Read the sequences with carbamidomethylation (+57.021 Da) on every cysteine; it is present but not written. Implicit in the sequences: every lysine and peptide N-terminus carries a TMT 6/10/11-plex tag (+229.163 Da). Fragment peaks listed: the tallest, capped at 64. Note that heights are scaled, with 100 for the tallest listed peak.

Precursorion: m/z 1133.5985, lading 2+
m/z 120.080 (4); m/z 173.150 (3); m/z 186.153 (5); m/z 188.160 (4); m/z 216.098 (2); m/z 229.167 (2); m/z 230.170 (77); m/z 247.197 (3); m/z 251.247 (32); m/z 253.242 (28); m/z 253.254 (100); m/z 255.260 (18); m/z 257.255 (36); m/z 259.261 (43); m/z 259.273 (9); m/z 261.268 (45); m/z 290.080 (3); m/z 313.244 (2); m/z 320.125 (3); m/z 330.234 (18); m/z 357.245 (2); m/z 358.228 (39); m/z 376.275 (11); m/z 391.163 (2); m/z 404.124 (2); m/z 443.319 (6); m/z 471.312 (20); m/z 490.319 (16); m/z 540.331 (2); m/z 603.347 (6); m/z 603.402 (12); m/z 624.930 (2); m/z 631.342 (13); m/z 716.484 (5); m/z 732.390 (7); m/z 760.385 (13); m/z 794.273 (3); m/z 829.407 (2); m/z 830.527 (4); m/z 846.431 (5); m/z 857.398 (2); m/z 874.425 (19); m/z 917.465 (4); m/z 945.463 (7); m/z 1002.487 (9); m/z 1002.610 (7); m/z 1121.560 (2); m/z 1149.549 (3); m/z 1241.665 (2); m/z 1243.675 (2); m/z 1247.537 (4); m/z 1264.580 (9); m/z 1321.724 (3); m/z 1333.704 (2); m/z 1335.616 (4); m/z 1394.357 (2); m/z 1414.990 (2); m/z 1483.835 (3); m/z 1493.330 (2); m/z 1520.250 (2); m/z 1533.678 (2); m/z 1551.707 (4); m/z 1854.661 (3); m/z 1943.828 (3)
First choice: QLCENAGFDATNILNK
Confidence: 0.99
Modifications: only the fixed ones
Elemental formula: C92[13C]8H162N24[15N]2O31S
Calculated mass: 2265.1829 Da
Error: -0.2 ppm
Intensity explained: 47%
Backbone bonds with an ion: 15 of 15
Protein match: T-complex protein 1 subunit eta (MGAL_10B032682, A0A8B6BET1)
Residues: 454-469
Observed mass: 2265.182 Da
Residues whose order the peaks leave open: none
Ion assignments: F immonium = 120.08, whole tag = 230.17, int GFD = 320.13, a1 = 330.23, b1 = 358.23, y1 = 376.28, int AGFD = 391.16, int CEN = 404.12, a2 = 443.32, b2 = 471.31, y2 = 490.32, a3 = 603.35, y3 = 603.40, b3 = 631.34, y4 = 716.48, a4 = 732.39, b4 = 760.39, y5 = 830.53, a5 = 846.43, b5-NH3 = 857.40, b5 = 874.43, a6 = 917.47, b6 = 945.46, b7 = 1002.49, y7 = 1002.61, a8 = 1121.56, b8 = 1149.55, b9-NH3 = 1247.54, b9 = 1264.58, y10 = 1321.72, b10 = 1335.62, b12-NH3 = 1533.68

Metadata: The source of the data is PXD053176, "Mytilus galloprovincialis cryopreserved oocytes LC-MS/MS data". Species of origin: Mytilus galloprovincialis. Experimental condition: material: oocytes; multiplexed conditions: seawater control, DMSO 1.5 M, ethylene glycol 1.5 M, each cryoprotectant with flash freezing or monitored slow freezing; fraction: 5. The digestion used trypsin. Tandem mass spectra were obtained on LTQ Orbitrap Elite.